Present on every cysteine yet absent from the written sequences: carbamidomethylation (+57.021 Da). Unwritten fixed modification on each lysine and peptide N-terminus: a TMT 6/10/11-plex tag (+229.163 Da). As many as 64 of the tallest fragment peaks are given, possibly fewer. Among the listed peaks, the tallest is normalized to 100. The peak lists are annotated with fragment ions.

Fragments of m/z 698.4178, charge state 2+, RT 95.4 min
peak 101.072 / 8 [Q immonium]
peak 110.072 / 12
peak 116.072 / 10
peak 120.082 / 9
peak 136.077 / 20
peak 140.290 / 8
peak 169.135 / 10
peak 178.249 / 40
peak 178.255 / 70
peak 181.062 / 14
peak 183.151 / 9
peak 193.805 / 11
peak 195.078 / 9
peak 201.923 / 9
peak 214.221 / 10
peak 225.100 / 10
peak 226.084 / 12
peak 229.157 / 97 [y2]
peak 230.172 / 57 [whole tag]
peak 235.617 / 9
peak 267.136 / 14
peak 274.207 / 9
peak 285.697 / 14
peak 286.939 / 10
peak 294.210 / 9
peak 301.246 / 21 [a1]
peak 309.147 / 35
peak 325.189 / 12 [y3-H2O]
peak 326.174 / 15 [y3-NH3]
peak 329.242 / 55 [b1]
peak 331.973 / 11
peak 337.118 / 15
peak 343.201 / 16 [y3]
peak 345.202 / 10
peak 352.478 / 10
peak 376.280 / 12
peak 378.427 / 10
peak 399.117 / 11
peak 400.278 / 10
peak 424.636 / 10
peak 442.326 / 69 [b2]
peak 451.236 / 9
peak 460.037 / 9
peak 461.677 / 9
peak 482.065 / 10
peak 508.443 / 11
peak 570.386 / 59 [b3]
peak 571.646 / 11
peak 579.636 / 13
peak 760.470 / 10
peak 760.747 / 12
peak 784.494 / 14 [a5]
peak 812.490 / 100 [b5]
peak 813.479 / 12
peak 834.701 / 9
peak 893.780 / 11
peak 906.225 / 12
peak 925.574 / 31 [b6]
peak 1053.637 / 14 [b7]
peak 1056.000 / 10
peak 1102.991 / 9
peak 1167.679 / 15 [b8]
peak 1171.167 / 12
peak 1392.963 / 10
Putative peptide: VIQQNLQNPL
Confidence: 99%
Modifications: only the fixed ones; Monoisotopic mass: 1394.8085 Da; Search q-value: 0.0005; Source protein: Chaperone protein ClpB (clpB, B8FXB9); Specificity: one end was not made by the enzyme; Residues the ladder does not order: Q4-N5, P9-L10

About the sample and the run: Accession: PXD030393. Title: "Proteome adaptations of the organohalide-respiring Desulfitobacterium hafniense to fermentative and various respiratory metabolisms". The sample was prepared from Desulfitobacterium hafniense DCB-2. The digesting enzyme was trypsin. Fragment spectra were generated by HCD and measured on Orbitrap Fusion Lumos.